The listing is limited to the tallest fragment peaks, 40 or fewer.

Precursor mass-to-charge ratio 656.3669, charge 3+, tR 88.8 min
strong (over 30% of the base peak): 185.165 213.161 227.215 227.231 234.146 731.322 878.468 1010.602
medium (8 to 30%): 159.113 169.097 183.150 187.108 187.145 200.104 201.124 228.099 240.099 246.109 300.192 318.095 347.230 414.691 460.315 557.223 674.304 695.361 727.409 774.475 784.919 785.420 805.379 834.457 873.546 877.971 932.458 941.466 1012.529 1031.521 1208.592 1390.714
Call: VLSVDSENLHVNLSLLSK
Confidence: 0.99
Alternatives: nothing close
Modifications: none
Chemical formula: C86H147N23O29
Calculated mass: 1966.0735 Da
Error: +2.7 ppm
Cleavages seen: 10 of 17
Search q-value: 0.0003
Neutral mass: 1966.079 Da
Order taken from the database: V1-L2, S6-L9, N12-S14, S17-K18
Annotated peaks: 234.15 [y2] | 347.23 [y3] | 460.32 [y4] | 774.48 [y7] | 873.55 [y8] | 1010.60 [y9] | 727.41 [y13^2] | 784.92 [y14^2] | 834.46 [y15^2] | 877.97 [y16^2] | 213.16 [b2] | 300.19 [b3] | 185.17 [a2] | 159.11 [int(SV-28)] | 169.10 [int(SV-18)] | 187.11 [int(SV)] | 201.12 [int(LS)] | 785.42 [y14^2 M+1] | 878.47 [y16^2 M+1]

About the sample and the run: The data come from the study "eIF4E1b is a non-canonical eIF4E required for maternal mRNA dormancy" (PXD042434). The material is from Danio rerio. The peptides result from digestion with trypsin. Which fragmentation method? HCD.